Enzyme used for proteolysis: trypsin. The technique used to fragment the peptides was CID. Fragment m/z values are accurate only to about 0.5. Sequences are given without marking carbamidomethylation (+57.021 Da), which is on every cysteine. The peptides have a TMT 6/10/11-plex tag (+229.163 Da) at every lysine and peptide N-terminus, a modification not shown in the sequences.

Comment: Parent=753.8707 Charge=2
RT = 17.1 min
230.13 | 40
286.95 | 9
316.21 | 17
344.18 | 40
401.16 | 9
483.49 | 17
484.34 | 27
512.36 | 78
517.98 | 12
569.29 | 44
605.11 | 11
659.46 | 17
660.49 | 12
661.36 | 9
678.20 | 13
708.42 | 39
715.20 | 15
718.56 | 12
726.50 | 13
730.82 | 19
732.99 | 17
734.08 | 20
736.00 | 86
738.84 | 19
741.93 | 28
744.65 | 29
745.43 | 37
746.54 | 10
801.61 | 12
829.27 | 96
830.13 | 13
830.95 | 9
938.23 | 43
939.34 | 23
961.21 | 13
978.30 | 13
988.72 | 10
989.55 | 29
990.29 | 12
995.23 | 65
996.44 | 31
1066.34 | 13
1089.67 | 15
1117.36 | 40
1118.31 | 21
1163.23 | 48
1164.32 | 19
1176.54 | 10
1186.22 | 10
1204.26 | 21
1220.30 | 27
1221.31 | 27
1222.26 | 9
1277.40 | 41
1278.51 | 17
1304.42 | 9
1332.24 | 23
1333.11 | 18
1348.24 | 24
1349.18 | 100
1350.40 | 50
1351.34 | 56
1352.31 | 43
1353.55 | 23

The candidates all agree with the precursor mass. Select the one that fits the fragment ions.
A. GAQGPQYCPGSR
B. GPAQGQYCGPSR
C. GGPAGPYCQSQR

C.

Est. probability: 99%
Ions assigned: {"b1": 286.95, "a2": 316.21, "b2": 344.18, "b4": 512.36, "y4": 517.98, "b5": 569.29, "y5": 678.20, "parent-H2O^2": 744.65, "b7": 829.27, "b7 13C": 830.13, "y7": 938.23, "y7 13C": 939.34, "y8-NH3": 978.30, "y8": 995.23, "y9": 1066.34, "b9": 1117.36, "b9 13C": 1118.31, "y10": 1163.23, "y10 13C": 1164.32, "b10": 1204.26, "y11": 1220.30}